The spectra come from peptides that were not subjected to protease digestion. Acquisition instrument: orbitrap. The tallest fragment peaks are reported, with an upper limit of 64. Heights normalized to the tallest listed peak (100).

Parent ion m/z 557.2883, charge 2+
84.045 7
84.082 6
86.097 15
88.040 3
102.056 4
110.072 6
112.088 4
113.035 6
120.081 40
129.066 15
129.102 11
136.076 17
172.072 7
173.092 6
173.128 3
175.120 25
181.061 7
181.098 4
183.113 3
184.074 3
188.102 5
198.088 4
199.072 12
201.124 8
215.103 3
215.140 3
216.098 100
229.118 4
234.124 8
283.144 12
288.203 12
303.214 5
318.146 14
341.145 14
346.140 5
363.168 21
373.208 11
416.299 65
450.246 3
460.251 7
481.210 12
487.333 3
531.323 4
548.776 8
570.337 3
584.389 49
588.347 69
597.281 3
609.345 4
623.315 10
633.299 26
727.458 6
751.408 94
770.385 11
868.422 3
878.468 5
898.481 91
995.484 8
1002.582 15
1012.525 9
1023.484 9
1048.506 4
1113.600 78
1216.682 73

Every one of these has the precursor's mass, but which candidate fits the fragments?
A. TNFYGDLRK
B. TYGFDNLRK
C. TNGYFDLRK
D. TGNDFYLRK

TNFYGDLRK, option A. Matches (b and y ions) = 9 for A, 3 for B, 6 for C and 3 for D.

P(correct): 99%
Interpreted peaks: y2 303.214 | y3 416.299 | y4 531.323 | y5 588.347 | y6 751.408 | y7 898.481 | y8 1012.525 | b2 216.098 | b3 363.168 | y1-H2O 129.102 | y5-H2O 570.337 | b2-H2O 198.088 | b2-NH3 199.072 | b3-NH3 346.140 | a2 188.102 | precursor-NH3 2+ 548.776 | int DL-CO 201.124 | int DL 229.118 | immonium K-NH3 84.082 | immonium L/I 86.097 | immonium D 88.040 | immonium R-NH3 112.088 | immonium F 120.081 | immonium Y 136.076